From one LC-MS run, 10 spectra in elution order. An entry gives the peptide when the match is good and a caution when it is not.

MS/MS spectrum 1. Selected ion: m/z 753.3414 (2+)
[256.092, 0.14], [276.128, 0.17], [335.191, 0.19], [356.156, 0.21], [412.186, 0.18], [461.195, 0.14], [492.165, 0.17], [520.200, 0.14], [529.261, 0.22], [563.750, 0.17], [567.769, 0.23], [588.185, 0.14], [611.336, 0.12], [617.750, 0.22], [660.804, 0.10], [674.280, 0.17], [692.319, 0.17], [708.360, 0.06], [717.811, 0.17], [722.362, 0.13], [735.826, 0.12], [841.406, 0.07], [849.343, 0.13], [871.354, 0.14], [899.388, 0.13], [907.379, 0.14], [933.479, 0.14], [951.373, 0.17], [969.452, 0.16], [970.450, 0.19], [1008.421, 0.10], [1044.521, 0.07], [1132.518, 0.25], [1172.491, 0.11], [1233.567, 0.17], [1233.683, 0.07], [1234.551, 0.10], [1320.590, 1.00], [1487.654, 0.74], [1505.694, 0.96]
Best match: GQSTYEN(deam)NLYSTK
Confidence in the match: weak
Runners-up: GQSTYENN(deam)LYSTK, weak
Labelled peaks, taking the likeliest candidate: 1320.590 is y11 | 1132.518 is y9 | 356.156 is b4-H2O | 970.450 is y8 iso1 | 335.191 is y3 | 1233.567 is y10 | 969.452 is y8 | 520.200 is b5-NH3 | 256.092 is b3-NH3 | 611.336 is y5 | 660.804 is y11²⁺ | 1008.421 is b9 | 708.360 is y6-NH3

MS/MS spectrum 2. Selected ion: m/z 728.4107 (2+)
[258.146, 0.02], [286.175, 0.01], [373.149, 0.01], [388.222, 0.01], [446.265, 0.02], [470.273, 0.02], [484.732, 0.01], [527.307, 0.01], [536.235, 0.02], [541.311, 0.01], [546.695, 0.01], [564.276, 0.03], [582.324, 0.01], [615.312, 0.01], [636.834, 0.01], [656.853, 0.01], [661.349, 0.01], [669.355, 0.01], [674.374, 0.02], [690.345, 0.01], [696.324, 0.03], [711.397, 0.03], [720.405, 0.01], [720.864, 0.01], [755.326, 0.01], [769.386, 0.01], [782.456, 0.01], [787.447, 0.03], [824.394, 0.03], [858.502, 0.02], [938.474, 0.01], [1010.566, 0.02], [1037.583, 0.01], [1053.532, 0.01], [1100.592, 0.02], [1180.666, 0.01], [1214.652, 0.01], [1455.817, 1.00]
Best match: KLNNQAIVEAVEK
Confidence in the match: strong
Molecular formula: C63H110N18O21
Peptide ends: one end was not made by the enzyme
Labelled peaks: 1455.817 is precursor | 787.447 is y7 | 1010.566 is b9 | 470.273 is b4 | 1100.592 is y10 | 446.265 is y4 | 858.502 is y8 | 258.146 is y2-H2O | 674.374 is y6 | 1180.666 is b11 | 541.311 is b10²⁺ | 582.324 is b11-NH3²⁺ | 782.456 is b7 | 669.355 is b6 | 1214.652 is y11

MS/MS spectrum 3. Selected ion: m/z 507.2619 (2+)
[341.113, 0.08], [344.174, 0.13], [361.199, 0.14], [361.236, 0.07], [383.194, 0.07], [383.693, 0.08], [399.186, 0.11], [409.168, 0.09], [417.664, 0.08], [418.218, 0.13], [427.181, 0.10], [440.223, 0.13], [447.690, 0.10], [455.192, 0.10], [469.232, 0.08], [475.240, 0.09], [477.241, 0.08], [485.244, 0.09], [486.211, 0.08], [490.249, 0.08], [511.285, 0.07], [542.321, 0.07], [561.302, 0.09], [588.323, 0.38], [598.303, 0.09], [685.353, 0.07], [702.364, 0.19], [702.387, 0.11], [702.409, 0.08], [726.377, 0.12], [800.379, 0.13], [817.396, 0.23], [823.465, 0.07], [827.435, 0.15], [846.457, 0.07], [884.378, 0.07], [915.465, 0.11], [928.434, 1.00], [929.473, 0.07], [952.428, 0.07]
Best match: LT(-h2o)DNINWR
Confidence in the match: strong
Molecular formula: C45H68N14O13
Labelled peaks: 588.323 is y4 | 817.396 is y6 | 702.364 is y5 | 361.199 is y2 | 344.174 is y2-NH3 | 800.379 is y6-NH3 | 409.168 is b4-NH3 | 475.240 is y3 | 685.353 is y5-NH3

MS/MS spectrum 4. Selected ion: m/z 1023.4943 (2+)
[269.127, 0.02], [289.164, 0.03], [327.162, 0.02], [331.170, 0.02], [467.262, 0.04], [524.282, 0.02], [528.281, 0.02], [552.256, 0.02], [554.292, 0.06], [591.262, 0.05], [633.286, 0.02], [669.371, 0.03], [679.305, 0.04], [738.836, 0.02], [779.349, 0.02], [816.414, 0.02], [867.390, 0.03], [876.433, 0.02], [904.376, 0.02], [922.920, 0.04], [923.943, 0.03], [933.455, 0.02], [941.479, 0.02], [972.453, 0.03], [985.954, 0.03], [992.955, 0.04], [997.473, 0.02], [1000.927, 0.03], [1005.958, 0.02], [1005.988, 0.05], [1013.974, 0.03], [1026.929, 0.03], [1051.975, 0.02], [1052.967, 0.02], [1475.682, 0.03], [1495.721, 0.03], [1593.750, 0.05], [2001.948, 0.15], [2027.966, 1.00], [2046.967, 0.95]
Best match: ALQGT(-h2o)TPGVNVSFNSGNMNR
Confidence in the match: very weak
Labelled peaks: 554.292 is b6 | 1593.750 is y15 | 591.262 is y5 | 922.920 is y18-NH3²⁺ | 289.164 is y2 | 867.390 is y17²⁺ | 1495.721 is b16-NH3 | 1475.682 is y14-NH3

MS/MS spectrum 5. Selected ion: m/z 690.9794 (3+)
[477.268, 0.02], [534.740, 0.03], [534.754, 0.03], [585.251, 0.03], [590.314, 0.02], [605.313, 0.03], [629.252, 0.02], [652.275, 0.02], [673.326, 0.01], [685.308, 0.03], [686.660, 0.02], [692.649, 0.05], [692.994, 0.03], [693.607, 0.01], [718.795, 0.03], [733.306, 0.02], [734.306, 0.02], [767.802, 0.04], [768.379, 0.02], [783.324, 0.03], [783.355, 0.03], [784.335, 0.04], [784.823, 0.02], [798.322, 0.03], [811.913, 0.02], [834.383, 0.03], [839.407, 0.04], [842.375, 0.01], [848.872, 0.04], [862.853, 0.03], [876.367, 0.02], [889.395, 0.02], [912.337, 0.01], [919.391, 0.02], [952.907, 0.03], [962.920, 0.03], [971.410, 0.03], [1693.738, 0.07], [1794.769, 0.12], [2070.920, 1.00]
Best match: LYTQPEEVAYAYEELSK and a calcium ion in place of two protons (+37.947 Da), position not fixed by the fragments
Confidence in the match: weak
Labelled peaks: 2070.920 is precursor | 1794.769 is y15 | 1693.738 is y14 | 839.407 is y7 | 783.324 is y13²⁺ | 605.313 is y5 | 685.308 is precursor-NH3³⁺ | 768.379 is y6 | 889.395 is y15-NH3²⁺

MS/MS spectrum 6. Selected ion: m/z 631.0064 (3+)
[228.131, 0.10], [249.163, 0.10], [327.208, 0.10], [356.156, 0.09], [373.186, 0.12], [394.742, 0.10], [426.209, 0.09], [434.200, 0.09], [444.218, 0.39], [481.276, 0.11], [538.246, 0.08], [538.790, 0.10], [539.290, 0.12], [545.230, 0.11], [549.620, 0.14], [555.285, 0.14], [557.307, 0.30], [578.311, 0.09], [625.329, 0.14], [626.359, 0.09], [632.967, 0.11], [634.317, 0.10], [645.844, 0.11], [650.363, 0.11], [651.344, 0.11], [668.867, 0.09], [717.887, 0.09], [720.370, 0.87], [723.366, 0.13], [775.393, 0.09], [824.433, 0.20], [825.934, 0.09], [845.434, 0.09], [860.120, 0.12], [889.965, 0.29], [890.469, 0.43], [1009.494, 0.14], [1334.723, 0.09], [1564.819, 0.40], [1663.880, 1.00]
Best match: LNVNNLFDKIYIAES(-h2o)R
Confidence in the match: weak
Runners-up: LNVNNLFDKIYIAE(-h2o)SR, very weak
Labelled peaks, taking the likeliest candidate: 1663.880 is y14 | 720.370 is y6 | 1564.819 is y13 | 444.218 is y4 | 557.307 is y5 | 824.433 is b14²⁺ | 555.285 is b5 | 625.329 is precursor-NH3³⁺ | 539.290 is y5-H2O | 373.186 is y3 | 650.363 is b6-H2O | 481.276 is y8²⁺ | 651.344 is b6-NH3 | 228.131 is b2 | 538.790 is y9²⁺ | 327.208 is b3 | 426.209 is y4-H2O | 356.156 is y3-NH3 | 1334.723 is b11 | 668.867 is y11²⁺

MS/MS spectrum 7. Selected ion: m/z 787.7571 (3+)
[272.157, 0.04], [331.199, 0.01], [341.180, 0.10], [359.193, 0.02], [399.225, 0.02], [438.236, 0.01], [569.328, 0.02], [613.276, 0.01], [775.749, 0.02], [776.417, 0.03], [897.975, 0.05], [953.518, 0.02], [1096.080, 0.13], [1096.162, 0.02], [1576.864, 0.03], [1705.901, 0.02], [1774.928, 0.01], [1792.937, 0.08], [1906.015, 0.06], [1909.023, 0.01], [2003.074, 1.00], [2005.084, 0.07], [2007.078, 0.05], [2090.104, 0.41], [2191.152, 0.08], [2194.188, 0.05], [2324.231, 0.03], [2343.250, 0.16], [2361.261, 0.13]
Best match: GITSPISEADFIKLNDIEITGK
Confidence in the match: strong
Molecular formula: C105H173N25O36
Peptide ends: one end was not made by the enzyme
Labelled peaks: 2003.074 is y18 | 2090.104 is y19 | 1096.080 is y20²⁺ | 2361.261 is precursor | 341.180 is b4-H2O | 1792.937 is y16 | 2191.152 is y20 | 1906.015 is y17 | 1576.864 is y14 | 1705.901 is y15 | 359.193 is b4 | 953.518 is y17²⁺ | 569.328 is b6 | 399.225 is ITSP internal | 438.236 is b5-H2O | 1774.928 is y16-H2O | 331.199 is a4

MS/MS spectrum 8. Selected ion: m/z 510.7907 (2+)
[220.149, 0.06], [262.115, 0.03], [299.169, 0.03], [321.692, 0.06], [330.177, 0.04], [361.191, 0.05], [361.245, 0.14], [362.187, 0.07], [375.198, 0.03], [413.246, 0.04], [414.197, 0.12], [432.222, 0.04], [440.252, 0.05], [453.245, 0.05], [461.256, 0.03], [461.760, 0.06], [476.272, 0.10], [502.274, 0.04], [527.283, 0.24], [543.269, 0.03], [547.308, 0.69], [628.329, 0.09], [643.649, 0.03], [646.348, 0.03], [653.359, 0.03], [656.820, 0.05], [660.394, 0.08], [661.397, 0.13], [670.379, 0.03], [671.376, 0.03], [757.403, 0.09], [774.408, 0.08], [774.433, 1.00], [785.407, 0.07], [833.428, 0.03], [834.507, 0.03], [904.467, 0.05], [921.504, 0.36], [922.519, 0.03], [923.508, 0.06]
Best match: VFNIADITK
Confidence in the match: very strong
Molecular formula: C47H77N11O14
Peptide ends: one end was not made by the enzyme
Labelled peaks: 774.433 is y7 | 547.308 is y5 | 921.504 is y8 | 361.245 is y3 | 414.197 is NIAD internal | 476.272 is y4 | 757.403 is y7-NH3 | 660.394 is y6 | 321.692 is y6-H2O²⁺ | 361.191 is b3 | 502.274 is precursor-NH3²⁺ | 461.256 is y8²⁺ | 299.169 is NIA internal

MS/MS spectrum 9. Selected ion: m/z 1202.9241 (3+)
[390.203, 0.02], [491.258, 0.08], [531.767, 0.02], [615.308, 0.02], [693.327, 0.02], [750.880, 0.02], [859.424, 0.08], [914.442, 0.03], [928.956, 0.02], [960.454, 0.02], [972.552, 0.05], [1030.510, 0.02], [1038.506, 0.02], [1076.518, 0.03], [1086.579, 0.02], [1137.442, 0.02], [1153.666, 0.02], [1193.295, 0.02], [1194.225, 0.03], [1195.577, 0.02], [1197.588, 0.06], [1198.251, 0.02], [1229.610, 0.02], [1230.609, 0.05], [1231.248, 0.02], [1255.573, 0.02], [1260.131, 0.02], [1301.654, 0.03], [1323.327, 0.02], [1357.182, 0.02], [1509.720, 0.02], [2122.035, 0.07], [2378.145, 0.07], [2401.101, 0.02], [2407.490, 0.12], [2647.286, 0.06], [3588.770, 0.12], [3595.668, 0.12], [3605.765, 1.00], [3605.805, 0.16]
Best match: GKPFGTTALVSMSGYVFELYNNPATTGPDVTTGGR selected as M+1
Confidence in the match: very weak
Runners-up: GKPFGTTALVSMSGYVFELYNN(deam)PATTGPDVTTGGR, very weak; GKPFGTTALVSMSGYVFELYN(deam)NPATTGPDVTTGGR, very weak
Labelled peaks, taking the likeliest candidate: 3605.765 is precursor | 491.258 is y5 | 859.424 is y9 | 1230.609 is y13 iso1 | 972.552 is b10 | 1229.610 is y13 | 1509.720 is y29²⁺ | 390.203 is y4 | 615.308 is y13²⁺

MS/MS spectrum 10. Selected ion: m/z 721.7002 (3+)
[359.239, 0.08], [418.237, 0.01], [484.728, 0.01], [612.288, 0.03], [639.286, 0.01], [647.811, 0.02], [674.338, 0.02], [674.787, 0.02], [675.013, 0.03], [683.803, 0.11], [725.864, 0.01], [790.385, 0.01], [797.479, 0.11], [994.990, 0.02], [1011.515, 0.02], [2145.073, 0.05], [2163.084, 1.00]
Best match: AATEVLETLGVEDPILDIAR + a calcium ion in place of two protons (+37.947 Da) (site open)
Confidence in the match: weak
Labelled peaks: 2163.084 is precursor | 797.479 is y7 | 359.239 is y3 | 674.338 is y18³⁺

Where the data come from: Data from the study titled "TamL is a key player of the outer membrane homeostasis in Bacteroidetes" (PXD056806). The biological source of the sample is Flavobacterium johnsoniae. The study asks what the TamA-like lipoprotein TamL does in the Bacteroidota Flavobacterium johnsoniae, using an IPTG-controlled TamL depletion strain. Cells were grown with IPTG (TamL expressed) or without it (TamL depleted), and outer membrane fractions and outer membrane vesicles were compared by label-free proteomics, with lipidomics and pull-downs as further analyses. Sample conditions: medium: CYE medium. Digestion protease: trypsin. The spectra were recorded on timsTOF Pro.